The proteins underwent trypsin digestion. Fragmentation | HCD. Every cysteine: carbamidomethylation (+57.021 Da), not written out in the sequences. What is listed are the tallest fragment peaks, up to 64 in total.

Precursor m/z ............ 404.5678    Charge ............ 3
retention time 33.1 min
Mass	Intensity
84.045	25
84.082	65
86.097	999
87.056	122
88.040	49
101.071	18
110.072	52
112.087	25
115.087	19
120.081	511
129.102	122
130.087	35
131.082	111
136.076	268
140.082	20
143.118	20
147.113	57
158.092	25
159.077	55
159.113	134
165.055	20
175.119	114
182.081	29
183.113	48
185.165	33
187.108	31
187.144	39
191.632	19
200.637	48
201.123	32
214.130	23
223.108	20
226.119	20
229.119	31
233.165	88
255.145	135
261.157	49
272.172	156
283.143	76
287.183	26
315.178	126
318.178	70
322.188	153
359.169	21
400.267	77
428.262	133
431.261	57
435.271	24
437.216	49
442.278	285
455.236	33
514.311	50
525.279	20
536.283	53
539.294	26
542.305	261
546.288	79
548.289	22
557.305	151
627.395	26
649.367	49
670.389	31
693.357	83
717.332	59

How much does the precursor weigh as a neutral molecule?
First m/z − 1.00728, then × 3: 1210.682 Da.

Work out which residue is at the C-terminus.
The residue is arginine (R).

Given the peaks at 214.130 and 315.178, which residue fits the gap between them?
Gap: 101.048 | Match: threonine (T) | Residue mass: 101.048

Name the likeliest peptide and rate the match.
- RGTINLDGLPR | high

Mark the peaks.
86.097 [imm L/I] | 87.056 [imm N] | 88.040 [imm D] | 112.087 [imm R-17] | 131.082 [GT-28 internal] | 158.092 [b3(2+)] | 159.077 [GT internal] | 175.119 [y1] | 201.123 [LD-28 internal] | 214.130 [b2] | 229.119 [LD internal] | 255.145 [y2-17] | 272.172 [y2] | 287.183 [a3] | 315.178 [b3] | 400.267 [a4] | 428.262 [b4] | 442.278 [y4] | 514.311 [a5] | 525.279 [b5-17] | 539.294 [y5-18] | 542.305 [b5] | 557.305 [y5] | 670.389 [y6]
Probable second peptide in the scan: IFDLGNK, 2+, precursor 403.72. Ions: 147.113 [y1] | 261.157 [y2] | 318.178 [y3] | 431.261 [y4] | 546.288 [y5] | 693.357 [y6]